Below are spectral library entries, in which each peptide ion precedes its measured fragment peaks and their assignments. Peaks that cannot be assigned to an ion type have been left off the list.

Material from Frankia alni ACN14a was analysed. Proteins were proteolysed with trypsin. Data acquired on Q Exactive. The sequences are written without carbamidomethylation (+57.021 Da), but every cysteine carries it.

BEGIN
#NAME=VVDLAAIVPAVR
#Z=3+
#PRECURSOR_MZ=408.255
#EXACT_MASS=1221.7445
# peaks
(86.097,29) (imm(L/I));
(141.102,3) (internal-PA-28);
(169.097,10) (internal-PA);
(171.149,11) (a2);
(175.119,19) (y1);
(185.129,3) (internal-LA);
(199.145,4) (b2);
(201.123,6) (internal-DL-28);
(221.642,34) (y4^2);
(229.117,5) (internal-DL);
(256.166,6) (internal-LAA);
(257.161,4) (y2-17);
(268.166,5) (internal-VPA);
(274.188,3) (y2);
(300.154,9) (internal-DLA);
(314.171,6) (b3);
(328.188,4) (internal-VDL);
(345.225,13) (y3);
(355.234,4) (internal-AAIV);
(371.191,14) (internal-DLAA);
(425.248,10) (y4-17);
(442.277,100) (y4);
(498.294,7) (b5);
(541.344,12) (y5);
(569.328,12) (b6);
(654.429,4) (y6)
END
Estimated confidence: 99%

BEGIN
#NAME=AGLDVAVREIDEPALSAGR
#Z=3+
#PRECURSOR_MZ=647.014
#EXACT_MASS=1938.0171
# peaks
(171.112,17) (internal-GL);
(175.119,56) (y1);
(232.141,24) (y2);
(242.150,19) (b3);
(286.139,19) (internal-GLD);
(336.195,35) (y7^2);
(357.176,30) (b4);
(390.209,32) (y4);
(503.295,36) (y5);
(574.333,31) (y6);
(671.384,87) (y7);
(706.878,25) (y13^2);
(742.397,99) (y14^2);
(791.931,58) (y15^2);
(800.430,33) (y8);
(849.445,100) (y16^2);
(915.451,26) (y9);
(1139.604,24) (b11);
(1268.655,24) (b12)
END
Estimated confidence: 99%

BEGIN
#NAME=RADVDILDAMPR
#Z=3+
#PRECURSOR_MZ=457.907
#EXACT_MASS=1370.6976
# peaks
(104.054,4) (imm(M));
(112.088,4) (imm(R-17));
(159.077,6) (internal-AD-28);
(175.119,24) (y1);
(187.070,5) (internal-AD);
(229.117,7) (y4-17^2);
(255.145,22) (y2-17);
(272.172,19) (y2);
(343.171,8) (b3);
(403.213,10) (y3);
(442.240,7) (b4);
(474.248,39) (y4);
(557.268,100) (b5);
(589.276,56) (y5);
(670.352,44) (b6);
(702.358,11) (y6);
(898.473,4) (b8)
END
Estimated confidence: 99%

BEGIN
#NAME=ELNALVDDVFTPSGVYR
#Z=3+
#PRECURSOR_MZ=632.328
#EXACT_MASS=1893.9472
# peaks
(175.119,25) (y1);
(199.108,9) (internal-TP);
(215.139,20) (a2);
(299.172,10) (internal-LNA);
(330.129,13) (internal-VDD);
(339.165,24) (b3-18);
(339.682,35) (y6^2);
(410.203,20) (b4-18);
(428.212,13) (b4);
(494.272,12) (y4);
(523.288,9) (b5-18);
(541.298,9) (b5);
(581.305,27) (y5);
(678.357,100) (y6);
(779.404,27) (y7);
(870.418,9) (b8);
(908.466,13) (y8-18);
(926.476,29) (y8)
END
Estimated confidence: 90%